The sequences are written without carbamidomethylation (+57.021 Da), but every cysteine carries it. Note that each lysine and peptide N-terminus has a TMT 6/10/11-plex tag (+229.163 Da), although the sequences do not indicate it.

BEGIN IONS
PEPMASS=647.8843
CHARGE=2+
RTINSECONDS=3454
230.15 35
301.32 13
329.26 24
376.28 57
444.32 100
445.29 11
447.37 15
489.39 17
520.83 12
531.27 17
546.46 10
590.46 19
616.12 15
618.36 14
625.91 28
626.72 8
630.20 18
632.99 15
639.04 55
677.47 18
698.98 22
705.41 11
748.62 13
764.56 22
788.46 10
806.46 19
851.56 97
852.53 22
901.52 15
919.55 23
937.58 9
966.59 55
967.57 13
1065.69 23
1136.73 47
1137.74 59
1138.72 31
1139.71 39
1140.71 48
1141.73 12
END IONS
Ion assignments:
301.32	a1
329.26	b1
376.28	y1
444.32	b2
445.29	b2 isotope
489.39	y2
531.27	b3
590.46	y3
618.36	b4
639.04	precursor-H2O++
677.47	y4
705.41	b5
764.56	y5
788.46	b6-H2O
806.46	b6
851.56	y6
852.53	y6 isotope
901.52	b7-H2O
919.55	b7
966.59	y7
967.57	y7 isotope
Ranking:
1. VDSSSTIK [0.99]
Mods: only the fixed ones | Calculated mass: 1293.7546 Da | Error: -0.4 ppm

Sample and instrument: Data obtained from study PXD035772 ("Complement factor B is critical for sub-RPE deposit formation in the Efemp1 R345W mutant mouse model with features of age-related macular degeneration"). The sample derives from Mus musculus. The digesting enzyme was trypsin. Mass spectrometer Orbitrap Fusion Lumos, fragmentation CID. The fragment scans are low resolution (about ±0.5 m/z).